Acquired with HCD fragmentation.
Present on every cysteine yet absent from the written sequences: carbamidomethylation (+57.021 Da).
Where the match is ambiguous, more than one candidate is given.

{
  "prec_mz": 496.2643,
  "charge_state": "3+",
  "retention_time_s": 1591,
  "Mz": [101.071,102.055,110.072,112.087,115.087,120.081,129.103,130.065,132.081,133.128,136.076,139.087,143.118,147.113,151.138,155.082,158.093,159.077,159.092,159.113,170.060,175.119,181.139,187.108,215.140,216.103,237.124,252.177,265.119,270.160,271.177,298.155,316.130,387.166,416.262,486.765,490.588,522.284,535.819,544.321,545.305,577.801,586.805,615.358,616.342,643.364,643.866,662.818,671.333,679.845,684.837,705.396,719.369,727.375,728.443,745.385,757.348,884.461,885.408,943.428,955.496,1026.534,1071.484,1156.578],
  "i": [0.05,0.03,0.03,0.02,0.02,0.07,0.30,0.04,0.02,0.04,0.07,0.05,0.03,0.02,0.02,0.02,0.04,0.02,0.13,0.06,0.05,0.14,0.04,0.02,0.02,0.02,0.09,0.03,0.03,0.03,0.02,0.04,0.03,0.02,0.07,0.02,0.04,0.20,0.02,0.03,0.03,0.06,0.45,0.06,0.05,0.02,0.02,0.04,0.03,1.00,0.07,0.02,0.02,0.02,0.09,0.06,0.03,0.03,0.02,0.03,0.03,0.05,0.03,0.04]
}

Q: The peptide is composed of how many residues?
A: It has 12 residues.

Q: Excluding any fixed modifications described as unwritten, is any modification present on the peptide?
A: No, there is none to report.

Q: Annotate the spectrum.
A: 175.119 [y1 +R]; 416.262 [y3 +QL]; 545.305 [y4 +E]; 616.342 [y5 +A]; 745.385 [y6 +E]; 486.765 [y8++ +AR]; 522.284 [y9++ +A]; 586.805 [y10++ +E]; 679.845 [y11++ +W]; 158.093 [b2++ +KW]; 271.177 [y2-NH3]; 727.375 [y6-H2O]; 884.461 [y7-NH3]; 955.496 [y8-NH3]; 1026.534 [y9-NH3]; 577.801 [y10-H2O++]; 671.333 [y11-NH3++]; 298.155 [b2-NH3]; 490.588 [parent-NH3+++]; 316.130 [internal WE]; 387.166 [internal WEA]; 101.071 [Imm-Q]; 102.055 [Imm-E]; 112.087 [Imm-R-NH3]; 159.092 [Imm-W]

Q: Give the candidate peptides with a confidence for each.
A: KWEAAREAEQLR
Posterior probability: 0.99
Alternative assignments: none in contention

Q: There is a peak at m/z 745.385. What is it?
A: Peak at m/z 745.385, assigned y6: the last 6 residues (EAEQLR), charge 1+.

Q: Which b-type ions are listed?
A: b2.

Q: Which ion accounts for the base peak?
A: m/z 679.845: y11++, the last 11 residues (WEAAREAEQLR), charge 2+.

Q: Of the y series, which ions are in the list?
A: y1, y3, y4, y5, y6, y8, y9, y10 and y11.